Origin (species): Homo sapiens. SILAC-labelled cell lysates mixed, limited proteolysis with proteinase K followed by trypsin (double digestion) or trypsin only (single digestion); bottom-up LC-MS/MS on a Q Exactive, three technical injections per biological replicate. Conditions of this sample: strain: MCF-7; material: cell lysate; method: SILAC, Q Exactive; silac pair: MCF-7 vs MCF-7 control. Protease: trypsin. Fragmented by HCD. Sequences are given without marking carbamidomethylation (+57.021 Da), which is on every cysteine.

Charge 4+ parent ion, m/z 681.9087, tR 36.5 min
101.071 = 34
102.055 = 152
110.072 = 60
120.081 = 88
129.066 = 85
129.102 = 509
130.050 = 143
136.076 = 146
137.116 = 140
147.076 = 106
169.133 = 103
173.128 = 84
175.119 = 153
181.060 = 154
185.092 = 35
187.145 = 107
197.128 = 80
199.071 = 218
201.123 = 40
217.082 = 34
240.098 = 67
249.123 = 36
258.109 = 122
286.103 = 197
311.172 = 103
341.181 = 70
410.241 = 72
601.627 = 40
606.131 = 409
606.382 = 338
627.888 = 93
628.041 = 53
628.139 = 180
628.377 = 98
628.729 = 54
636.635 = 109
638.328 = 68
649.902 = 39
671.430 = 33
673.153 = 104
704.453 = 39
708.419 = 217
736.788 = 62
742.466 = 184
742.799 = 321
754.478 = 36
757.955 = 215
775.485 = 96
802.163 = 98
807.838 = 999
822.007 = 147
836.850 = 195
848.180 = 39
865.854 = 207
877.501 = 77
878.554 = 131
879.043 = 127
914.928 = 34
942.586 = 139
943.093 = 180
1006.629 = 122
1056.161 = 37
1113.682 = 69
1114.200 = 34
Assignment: (ac)-SSSPVNVKKLKVSELKEELKKRR
Chance of being right: 0.99
Next best: none
Error: +1.3 ppm
Explained intensity: 65%
Source protein: Heterogeneous nuclear ribonucleoprotein U (HNRNPU, Q00839)
Position in protein: 2-24
Residues whose order the peaks leave open: S13-R22
Ions assigned:
ion	m/z
y20+++	807.838
y20++++	606.131
y20++++ 13C	606.382
y18+++ 13C	742.799
b2-H2O	199.071
y11++	708.419
y12++	757.955
y22+++	865.854
b3-H2O	286.103
y21+++	836.850
y18+++	742.466
y15++ 13C	943.093
y21++++ 13C	628.139
y1	175.119
a1	102.055
y13++	822.007
b1	130.050
y15++	942.586
y14++	878.554
y16++	1006.629
PV-CO internal	169.133
PVN internal	311.172
y19+++	775.485
y21++++	627.888
PV internal	197.128
PVNV internal	410.241
y15+++	628.729
y17+++	704.453
SP internal	185.092
b2	217.082
y16+++	671.430